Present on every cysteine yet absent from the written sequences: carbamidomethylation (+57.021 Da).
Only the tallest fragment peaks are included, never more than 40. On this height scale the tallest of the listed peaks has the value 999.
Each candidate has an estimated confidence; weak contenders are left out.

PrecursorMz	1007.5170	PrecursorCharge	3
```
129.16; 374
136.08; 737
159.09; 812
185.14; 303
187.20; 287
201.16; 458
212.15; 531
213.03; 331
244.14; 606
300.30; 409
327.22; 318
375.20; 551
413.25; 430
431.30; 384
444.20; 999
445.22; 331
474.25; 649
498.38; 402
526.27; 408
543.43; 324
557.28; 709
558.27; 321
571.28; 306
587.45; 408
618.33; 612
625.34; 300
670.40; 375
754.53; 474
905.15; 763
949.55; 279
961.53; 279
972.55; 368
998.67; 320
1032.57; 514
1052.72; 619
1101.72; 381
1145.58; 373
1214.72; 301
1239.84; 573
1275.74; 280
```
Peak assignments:
949.55	y9
1275.74	y13
905.15	y18++
1052.72	y21++
1239.84	y24++
201.16	b2
444.20	b4
543.43	b5
754.53	b7
129.16	y1-H2O
136.08	imm(Y)
159.09	imm(W)
445.22	b4 13C
Sequence: AEWGVPNYPVVPGHEIAGVVTEVGSEVTK (90%)
Modified residues: none; Calculated monoisotopic mass: 3019.5291 Da; Error: +0.0 ppm; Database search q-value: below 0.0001; Protein match: NADP-dependent alcohol dehydrogenase C 1 (adhc1, P0CH36); Position in protein: 50-78; Taxon: Mycolicibacterium smegmatis

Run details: Material from Mycolicibacterium smegmatis was analysed. Digestion enzyme: trypsin. Measured on Orbitrap Fusion. Fragment m/z values are accurate only to about 0.5.